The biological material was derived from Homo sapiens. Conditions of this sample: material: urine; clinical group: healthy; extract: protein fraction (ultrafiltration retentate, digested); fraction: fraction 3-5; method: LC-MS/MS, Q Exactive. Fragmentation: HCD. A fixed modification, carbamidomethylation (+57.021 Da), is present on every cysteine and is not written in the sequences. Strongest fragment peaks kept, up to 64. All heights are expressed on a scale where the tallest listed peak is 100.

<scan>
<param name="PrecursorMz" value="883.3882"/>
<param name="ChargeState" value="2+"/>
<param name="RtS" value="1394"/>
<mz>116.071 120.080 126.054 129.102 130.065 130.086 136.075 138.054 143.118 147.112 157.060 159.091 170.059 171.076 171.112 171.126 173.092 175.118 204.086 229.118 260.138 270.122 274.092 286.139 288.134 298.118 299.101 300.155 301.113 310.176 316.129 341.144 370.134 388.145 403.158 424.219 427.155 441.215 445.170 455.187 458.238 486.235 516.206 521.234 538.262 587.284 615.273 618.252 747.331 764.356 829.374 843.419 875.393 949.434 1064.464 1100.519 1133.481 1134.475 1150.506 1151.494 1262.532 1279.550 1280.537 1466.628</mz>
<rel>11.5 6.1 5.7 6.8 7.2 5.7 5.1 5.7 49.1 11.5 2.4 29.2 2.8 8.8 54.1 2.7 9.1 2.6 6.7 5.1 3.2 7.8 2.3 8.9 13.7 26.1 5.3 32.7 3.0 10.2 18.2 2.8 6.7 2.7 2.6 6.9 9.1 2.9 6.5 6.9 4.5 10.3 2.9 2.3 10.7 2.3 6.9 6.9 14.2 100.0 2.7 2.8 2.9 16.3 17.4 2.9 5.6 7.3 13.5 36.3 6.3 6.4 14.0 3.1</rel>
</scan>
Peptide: AVEWESN[Deamidated]GQPENNYK (prob. 0.99)
Modified residues: deamidation on N7 | Molecular formula: C76H108N20O29 | Explained intensity: 79% | Bond coverage: 11 of 14 | Order not shown by the fragments: A1-V2, G8-Q9, P10-E11
Peak identities: 129.10 -> y1-H2O, 130.09 -> y1-NH3, 136.08 -> Imm-Y, 143.12 -> a2, 147.11 -> y1, 159.09 -> Imm-W, 171.11 -> b2, 229.12 -> VE internal, 288.13 -> EW-CO internal, 298.12 -> EW-H2O internal, 300.16 -> b3, 301.11 -> N[Deamidated]GQ internal, 310.18 -> y2, 316.13 -> EW internal, 341.14 -> PEN internal, 388.15 -> SN[Deamidated]GQ internal, 403.16 -> WES internal, 424.22 -> y3, 445.17 -> EWE internal, 455.19 -> PENN internal, 458.24 -> a4, 486.24 -> b4, 521.23 -> y4-NH3, 538.26 -> y4, 587.28 -> a5, 615.27 -> b5, 618.25 -> PENNY internal, 747.33 -> y6-NH3, 764.36 -> y6, 875.39 -> y7-NH3, 949.43 -> y8, 1064.46 -> y9, 1133.48 -> y10-H2O, 1134.48 -> y10-NH3, 1151.49 -> y10, 1262.53 -> y11-H2O, 1280.54 -> y11, 1466.63 -> y12